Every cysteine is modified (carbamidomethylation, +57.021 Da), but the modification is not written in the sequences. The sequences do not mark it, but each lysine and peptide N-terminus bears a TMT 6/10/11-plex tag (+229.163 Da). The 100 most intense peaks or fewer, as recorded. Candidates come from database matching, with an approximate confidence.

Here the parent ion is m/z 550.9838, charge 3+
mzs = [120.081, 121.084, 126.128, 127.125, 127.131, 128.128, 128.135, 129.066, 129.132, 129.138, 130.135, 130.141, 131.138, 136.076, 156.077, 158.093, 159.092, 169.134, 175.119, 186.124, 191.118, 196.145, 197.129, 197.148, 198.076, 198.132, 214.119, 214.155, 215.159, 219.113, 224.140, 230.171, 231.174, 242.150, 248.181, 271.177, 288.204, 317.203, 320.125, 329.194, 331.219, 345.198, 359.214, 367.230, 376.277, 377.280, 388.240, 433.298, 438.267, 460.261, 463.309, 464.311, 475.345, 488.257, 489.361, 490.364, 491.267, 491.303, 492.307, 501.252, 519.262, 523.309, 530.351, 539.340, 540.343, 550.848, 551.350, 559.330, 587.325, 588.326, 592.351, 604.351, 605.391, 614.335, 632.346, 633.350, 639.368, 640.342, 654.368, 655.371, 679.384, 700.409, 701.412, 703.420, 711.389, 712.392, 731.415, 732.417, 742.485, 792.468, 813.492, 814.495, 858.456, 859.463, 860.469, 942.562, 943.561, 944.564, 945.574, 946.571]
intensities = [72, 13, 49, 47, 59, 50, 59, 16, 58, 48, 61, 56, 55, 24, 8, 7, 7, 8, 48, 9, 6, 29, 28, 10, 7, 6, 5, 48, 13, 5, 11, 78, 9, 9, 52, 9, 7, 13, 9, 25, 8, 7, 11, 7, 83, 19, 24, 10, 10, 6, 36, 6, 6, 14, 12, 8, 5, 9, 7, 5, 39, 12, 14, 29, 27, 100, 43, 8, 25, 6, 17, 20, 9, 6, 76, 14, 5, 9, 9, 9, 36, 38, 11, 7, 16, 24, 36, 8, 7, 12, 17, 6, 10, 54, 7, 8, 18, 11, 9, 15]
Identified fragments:
- y1+, 376.277
- whole tag, 230.171
- b4+, 632.346
- reporter ion, 130.135
- reporter ion, 128.135
- reporter ion, 127.131
- reporter ion, 129.132
- reporter ion, 130.141
- reporter ion, 131.138
- reporter ion, 128.128
- reporter ion, 126.128
- reporter ion, 129.138
- reporter ion, 127.125
- b3+, 519.262
- y4+, 679.384
- y2+, 463.309
- b5+, 731.415
- a4+, 604.351
- y1+ isotope, 377.280
- y3+, 592.351
- b4+ isotope, 633.350
- a1+, 317.203
- y5+, 792.468
- whole tag isotope, 231.174
- b5+ isotope, 732.417
- a5+, 703.420
- b1+, 345.198
- y2+ isotope, 464.311
- b4-H2O+, 614.335
- b3-H2O+, 501.252
- a3+, 491.267
Sequence: DSSLVQLSESK
ID confidence: 0.99
Mods: only the fixed ones | Elemental formula: C65[13C]8H125N15[15N]2O25 | Precursor mass error: +3.3 ppm | Intensity explained: 48% | Bond coverage: 9 of 10 | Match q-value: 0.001 | From protein: Calcium-binding and coiled-coil domain-containing protein 1 (Calcoco1, Q8CGU1) | Organism: Mus musculus | Measured neutral mass: 1649.930 Da | Stretches of unproven order: none
Likely interfering peptide: EEVLILR, charge 2, m/z 550.85; its peaks: y1+ 175.119, y2+ 288.204, b2+ 488.257, b3+ 587.325, b4+ 700.409, y6+ 742.485, b5+ 813.492

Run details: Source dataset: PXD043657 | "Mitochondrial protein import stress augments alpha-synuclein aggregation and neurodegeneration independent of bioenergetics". The sample under study is from Mus musculus. Mouse model of Parkinson disease expressing A53T alpha-synuclein was compared with the same model carrying a mild mitochondrial protein import clogger (Ant1 mutant). Detergent-insoluble fractions of spinal cord were analysed by TMT proteomics to find co-aggregating mitochondrial proteins. Experimental condition: material: spinal cord, Triton X-100 insoluble fraction; extract: 0.5% Triton X-100 insoluble fraction. Protease for the digest: trypsin. Instrument for these spectra: Orbitrap Fusion Lumos.